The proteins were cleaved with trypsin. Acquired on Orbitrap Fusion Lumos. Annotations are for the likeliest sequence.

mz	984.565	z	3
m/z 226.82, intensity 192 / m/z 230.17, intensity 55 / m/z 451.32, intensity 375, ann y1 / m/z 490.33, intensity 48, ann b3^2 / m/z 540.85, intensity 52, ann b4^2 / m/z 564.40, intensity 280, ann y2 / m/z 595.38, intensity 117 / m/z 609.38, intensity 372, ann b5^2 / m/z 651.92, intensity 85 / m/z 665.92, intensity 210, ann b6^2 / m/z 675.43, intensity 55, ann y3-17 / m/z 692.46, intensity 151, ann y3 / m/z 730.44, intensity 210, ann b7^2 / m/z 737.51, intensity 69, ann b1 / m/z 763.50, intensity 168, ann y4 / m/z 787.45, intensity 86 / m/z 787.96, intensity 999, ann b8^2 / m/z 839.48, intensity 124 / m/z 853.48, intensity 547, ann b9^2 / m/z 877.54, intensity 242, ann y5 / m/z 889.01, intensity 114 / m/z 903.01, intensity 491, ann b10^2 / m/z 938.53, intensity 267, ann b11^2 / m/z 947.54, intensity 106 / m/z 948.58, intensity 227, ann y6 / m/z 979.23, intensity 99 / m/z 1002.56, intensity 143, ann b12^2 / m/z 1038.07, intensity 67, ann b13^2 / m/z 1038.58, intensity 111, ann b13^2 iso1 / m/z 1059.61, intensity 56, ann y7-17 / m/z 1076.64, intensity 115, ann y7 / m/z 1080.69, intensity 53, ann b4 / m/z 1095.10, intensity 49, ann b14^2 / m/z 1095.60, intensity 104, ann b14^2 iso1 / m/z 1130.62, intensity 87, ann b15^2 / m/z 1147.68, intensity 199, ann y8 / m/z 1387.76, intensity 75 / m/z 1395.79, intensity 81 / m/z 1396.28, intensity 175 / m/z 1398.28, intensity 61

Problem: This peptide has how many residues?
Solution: Residue count: 18.

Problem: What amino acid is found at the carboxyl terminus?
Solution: Lysine, written K.

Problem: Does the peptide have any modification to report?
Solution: Yes. Present: a TMTpro tag on the N-terminus, a TMTpro tag on K1 and a TMTpro tag on K18.

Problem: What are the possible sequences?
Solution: (tmtpro)-K(tmtpro)IETHLEDMVAQANAQLK(tmtpro)
Reliability: very high

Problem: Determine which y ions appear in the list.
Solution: y1, y2, y3, y4, y5, y6, y7 and y8.

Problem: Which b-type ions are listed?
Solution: b1, b3, b4, b5, b6, b7, b8, b9, b10, b11, b12, b13, b14 and b15.